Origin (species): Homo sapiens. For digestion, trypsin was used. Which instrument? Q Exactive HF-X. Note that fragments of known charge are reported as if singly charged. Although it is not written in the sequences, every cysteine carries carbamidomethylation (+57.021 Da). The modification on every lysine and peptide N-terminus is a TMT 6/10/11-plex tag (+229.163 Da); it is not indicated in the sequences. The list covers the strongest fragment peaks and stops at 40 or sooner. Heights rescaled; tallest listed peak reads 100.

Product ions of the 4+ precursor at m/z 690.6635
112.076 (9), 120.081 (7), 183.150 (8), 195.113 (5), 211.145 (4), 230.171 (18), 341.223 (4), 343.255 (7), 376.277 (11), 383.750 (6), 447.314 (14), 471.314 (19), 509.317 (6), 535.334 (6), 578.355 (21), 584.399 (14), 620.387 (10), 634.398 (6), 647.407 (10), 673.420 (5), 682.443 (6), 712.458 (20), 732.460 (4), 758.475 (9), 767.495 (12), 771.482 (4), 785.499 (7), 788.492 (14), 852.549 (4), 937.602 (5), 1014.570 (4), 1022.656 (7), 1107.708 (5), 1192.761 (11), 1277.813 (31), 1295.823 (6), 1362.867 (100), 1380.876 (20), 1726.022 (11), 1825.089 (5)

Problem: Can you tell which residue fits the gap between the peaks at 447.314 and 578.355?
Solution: The separation is 131.041, consistent with methionine (M) at residue mass 131.040.

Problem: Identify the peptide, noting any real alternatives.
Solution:
#1 IQLQPTSIEKEVFPIMAK, almost certain

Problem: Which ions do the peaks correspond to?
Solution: 120.081: imm F | 230.171: cleaved tag | 343.255: b1 | 376.277: y1 | 447.314: y2 | 471.314: b2 | 578.355: y3 | 584.399: b3 | 712.458: b4 | 788.492: y5 | 1726.022: b11 | 1825.089: b12

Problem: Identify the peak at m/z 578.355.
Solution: The signal at m/z 578.355 corresponds to y3, namely the last 3 residues (MAK), charge 1+.

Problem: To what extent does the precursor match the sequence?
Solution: That is an error of -1.0 ppm, since the calculated m/z is 690.6642.